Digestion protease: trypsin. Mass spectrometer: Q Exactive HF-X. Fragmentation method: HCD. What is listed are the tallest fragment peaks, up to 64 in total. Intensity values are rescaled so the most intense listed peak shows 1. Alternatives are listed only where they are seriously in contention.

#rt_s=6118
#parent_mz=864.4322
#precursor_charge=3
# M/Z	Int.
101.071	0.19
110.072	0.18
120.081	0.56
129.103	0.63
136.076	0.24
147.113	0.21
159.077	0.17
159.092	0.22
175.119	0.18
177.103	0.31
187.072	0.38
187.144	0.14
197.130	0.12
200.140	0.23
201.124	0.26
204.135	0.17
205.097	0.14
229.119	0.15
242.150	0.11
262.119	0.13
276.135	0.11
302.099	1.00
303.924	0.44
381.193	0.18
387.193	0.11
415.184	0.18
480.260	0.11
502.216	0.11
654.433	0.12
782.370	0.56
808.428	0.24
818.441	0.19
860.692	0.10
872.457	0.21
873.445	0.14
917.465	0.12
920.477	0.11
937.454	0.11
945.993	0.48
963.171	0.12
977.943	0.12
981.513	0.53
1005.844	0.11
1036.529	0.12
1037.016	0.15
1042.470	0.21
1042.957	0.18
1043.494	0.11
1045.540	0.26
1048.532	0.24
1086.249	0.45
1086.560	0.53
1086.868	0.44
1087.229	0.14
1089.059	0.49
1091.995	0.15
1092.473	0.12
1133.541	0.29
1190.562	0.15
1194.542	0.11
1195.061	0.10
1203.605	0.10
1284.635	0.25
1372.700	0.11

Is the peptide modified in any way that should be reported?
No modification to report.

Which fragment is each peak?
147.113: y1
204.135: y3^2+
818.441: y8
808.428: y14^2+
872.457: y15^2+
945.993: y16^2+
981.513: y17^2+
1045.540: y18^2+
1089.059: y19^2+
187.072: b2
302.099: b3
415.184: b4
502.216: b5
129.103: y1-H2O
1036.529: y18-H2O^2+
159.077: a2
101.071: immonium Q
120.081: immonium F
136.076: immonium Y

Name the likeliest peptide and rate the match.
1) DADLSQAFQTYTIYRPGAEGFLK 0.99

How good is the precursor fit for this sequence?
With a calculated m/z of 864.4307, the error comes to +1.7 ppm.

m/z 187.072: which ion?
m/z 187.072 is due to b2, that is, the first 2 residues (DA), charge 1+.

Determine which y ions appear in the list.
y1, y3, y8, y14, y15, y16, y17, y18 and y19.

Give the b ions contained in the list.
b2, b3, b4 and b5.